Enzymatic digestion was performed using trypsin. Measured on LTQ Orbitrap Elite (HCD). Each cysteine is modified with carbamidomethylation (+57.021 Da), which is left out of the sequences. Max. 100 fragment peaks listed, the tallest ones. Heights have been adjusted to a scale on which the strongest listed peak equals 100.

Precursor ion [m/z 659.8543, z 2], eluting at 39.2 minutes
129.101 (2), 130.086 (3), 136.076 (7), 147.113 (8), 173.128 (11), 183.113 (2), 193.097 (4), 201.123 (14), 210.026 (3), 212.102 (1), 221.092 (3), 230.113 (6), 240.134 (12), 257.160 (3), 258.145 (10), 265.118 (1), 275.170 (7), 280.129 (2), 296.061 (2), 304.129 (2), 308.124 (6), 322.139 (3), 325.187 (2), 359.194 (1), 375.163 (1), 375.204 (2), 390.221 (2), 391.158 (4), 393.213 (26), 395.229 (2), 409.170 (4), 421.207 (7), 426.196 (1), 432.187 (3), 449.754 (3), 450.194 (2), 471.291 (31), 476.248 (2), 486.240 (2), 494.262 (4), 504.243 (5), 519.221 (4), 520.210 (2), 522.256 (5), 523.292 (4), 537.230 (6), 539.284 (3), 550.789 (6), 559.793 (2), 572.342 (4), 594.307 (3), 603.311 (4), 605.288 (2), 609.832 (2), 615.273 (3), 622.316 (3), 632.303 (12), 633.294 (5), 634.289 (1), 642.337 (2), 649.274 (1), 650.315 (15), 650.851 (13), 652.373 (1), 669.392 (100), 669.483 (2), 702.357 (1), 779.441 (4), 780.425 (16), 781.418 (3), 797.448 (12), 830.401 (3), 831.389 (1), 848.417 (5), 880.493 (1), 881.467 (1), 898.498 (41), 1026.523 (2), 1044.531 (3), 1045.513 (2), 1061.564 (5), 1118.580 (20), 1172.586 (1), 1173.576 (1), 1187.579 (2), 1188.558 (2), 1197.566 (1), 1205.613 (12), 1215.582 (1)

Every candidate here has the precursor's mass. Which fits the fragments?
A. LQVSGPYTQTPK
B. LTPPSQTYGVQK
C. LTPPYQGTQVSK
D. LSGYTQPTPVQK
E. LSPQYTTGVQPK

D.

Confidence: confident
Annotation: y1 +K 147.113; y2 +Q 275.170; y4 +PV 471.291; y5 +T 572.342; y6 +P 669.392; y7 +Q 797.448; y8 +T 898.498; y8++ 449.754; y9 +Y 1061.564; y10 +G 1118.580; y10++ 559.793; y11 +S 1205.613; y11++ 603.311; b2 +LS 201.123; b3 +G 258.145; b4 +Y 421.207; b5 +T 522.256; b6 +Q 650.315; b8 +PT 848.417; b10 +PV 1044.531; b11 +Q 1172.586; y1-H2O 129.101; y1-NH3 130.086; y2-H2O 257.160; y6-NH3 652.373; y7-H2O 779.441; y7-NH3 780.425; y7-H2O++ 390.221; y8-H2O 880.493; y8-NH3 881.467; y10-H2O++ 550.789; y11-H2O++ 594.307; b2-H2O 183.113; b3-H2O 240.134; b5-H2O 504.243; b6-H2O 632.303; b6-NH3 633.294; b8-H2O 830.401; b8-NH3 831.389; b10-H2O 1026.523; a2 173.128; a4 393.213; a5 494.262; a6 622.316; p-H2O++ 650.851; internal-GY-CO 193.097; internal-TQ-H2O 212.102; internal-GY 221.092; internal-TQ 230.113; internal-YT 265.118; internal-GYT-H2O 304.129; internal-SGY 308.124; internal-GYT 322.139; internal-PVQ 325.187; internal-PTPV 395.229; internal-SGYT 409.170; immonium Y 136.076